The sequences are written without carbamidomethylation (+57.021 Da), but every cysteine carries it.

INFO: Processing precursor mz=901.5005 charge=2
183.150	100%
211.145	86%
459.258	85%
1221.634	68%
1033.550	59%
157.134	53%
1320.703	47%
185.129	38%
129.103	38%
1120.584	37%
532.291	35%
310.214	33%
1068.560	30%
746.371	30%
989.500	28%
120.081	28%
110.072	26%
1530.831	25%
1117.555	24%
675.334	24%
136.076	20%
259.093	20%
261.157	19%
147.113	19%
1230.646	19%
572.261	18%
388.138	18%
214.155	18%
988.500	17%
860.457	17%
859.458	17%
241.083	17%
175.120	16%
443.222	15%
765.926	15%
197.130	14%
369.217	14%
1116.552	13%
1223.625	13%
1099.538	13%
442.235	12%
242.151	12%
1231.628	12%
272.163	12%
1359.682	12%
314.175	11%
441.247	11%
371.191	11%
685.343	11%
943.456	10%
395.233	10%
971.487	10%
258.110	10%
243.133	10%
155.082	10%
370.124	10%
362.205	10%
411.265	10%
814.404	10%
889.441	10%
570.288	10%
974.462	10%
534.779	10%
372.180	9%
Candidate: TGIPIVTSPYQIHFTK [99%]
Mods: none | Calculated mass: 1800.9774 Da | Precursor mass error: +5.0 ppm | Matched intensity: 34% | Cleavages seen: 9 of 15 | Species: Bos taurus
Assignments:
110.072,H immonium
120.081,F immonium
129.103,y1-H2O+
136.076,Y immonium
147.113,y1+
272.163,b3+
310.214,internal PIV
369.217,b4+
395.233,y3+
411.265,internal PIVT
532.291,y4+
765.926,y13++
1033.550,y8+
1120.584,y9+
1221.634,y10+
1320.703,y11+
1530.831,y13+

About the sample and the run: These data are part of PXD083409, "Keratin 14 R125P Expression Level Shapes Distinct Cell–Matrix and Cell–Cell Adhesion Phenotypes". In terms of species, the sample is from Homo sapiens. The protein sample was treated with trypsin for digestion. Instrument for these spectra: Q Exactive HF.